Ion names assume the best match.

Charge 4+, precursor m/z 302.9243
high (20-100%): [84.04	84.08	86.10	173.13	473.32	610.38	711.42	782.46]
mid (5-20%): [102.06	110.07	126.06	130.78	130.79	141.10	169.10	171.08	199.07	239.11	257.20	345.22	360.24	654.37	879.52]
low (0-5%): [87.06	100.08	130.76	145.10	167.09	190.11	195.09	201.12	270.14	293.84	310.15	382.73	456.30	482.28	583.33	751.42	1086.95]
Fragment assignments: 360.24 (y3); 473.32 (y4); 610.38 (y5); 711.42 (y6); 782.46 (y7); 879.52 (y8); 293.84 (y8^3); 456.30 (y4-NH3); 382.73 (y7-H2O^2); 199.07 (b2-H2O); 102.06 (a1); 141.10 (internal PA-CO); 169.10 (internal PA); 173.13 (internal SL-CO); 201.12 (internal SL); 239.11 (internal TH); 270.14 (internal PAT); 310.15 (internal ATH); 84.04 (Imm-E-H2O); 84.08 (Imm-K-NH3); 86.10 (Imm-L/I); 110.07 (Imm-H)
Sequence: ESLPATHIRGK (0.99)
PTMs: none; Theoretical neutral mass: 1207.6673 Da; Cleavages seen: 6 of 10; Observed mass: 1207.668 Da; Order not shown by the fragments: E1-L3, R9-K11

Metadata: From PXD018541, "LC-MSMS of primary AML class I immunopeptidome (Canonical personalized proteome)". Species sampled: Homo sapiens. Sample conditions: material: leukemic blasts; clinical group: acute myeloid leukemia; extract: MHC class I peptides. The peptides were not produced by a protease digestion step. Acquired on Q Exactive HF.